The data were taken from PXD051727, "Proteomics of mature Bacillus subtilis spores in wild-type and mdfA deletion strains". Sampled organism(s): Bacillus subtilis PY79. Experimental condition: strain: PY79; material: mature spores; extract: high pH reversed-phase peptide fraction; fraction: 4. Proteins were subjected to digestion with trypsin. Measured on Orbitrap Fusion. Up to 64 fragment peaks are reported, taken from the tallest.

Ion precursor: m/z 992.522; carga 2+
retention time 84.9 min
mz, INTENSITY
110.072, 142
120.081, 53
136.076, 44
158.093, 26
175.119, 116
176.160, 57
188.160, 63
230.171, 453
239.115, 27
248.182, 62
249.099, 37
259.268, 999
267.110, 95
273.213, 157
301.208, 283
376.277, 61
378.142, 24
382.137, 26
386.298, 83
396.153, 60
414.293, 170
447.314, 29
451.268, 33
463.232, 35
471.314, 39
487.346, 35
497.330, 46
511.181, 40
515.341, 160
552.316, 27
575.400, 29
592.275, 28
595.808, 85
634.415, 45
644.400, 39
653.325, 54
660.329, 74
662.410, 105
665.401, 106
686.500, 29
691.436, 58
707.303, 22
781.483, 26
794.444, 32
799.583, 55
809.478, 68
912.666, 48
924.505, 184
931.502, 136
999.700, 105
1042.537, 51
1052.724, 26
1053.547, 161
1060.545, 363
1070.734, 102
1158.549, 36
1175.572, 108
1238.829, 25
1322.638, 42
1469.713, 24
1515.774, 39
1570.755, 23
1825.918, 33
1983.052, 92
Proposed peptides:
#1 [TMT6plex]-ALTFFN[Deamidated]EHELTYLR [99%]
Elemental formula: C90[13C]4H139N20[15N]O26; Monoisotopic mass: 1983.0305 Da; Intensity explained: 65%; Cleavages seen: 12 of 13; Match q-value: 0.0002; Source protein: Glucose-6-phosphate isomerase (pgi, P80860); Position in protein: 11-24; Protein's organism: Bacillus subtilis
Ions assigned:
110.072  imm H
120.081  imm F
136.076  imm Y
158.093  y1-NH3
175.119  y1
230.171  whole tag
239.115  int(EH-CO)
249.099  int(EH-H2O)
267.110  int(EH)
273.213  a1
301.208  b1
378.142  int(EHE-H2O)
382.137  int(N[Deamidated]EH)
386.298  a2
396.153  int(EHE)
414.293  b2
451.268  y3
487.346  a3
497.330  b3-H2O
511.181  int(N[Deamidated]EHE)
515.341  b3
552.316  y4
595.808  b8^2
634.415  a4
644.400  b4-H2O
660.329  b9^2
662.410  b4
665.401  y5
781.483  a5
794.444  y6
809.478  b5
924.505  b6
931.502  y7
1042.537  y8-H2O
1053.547  b7
1060.545  y8
1158.549  y9-NH3
1175.572  y9
1322.638  y10
1469.713  y11
1515.774  b11-H2O
1570.755  y12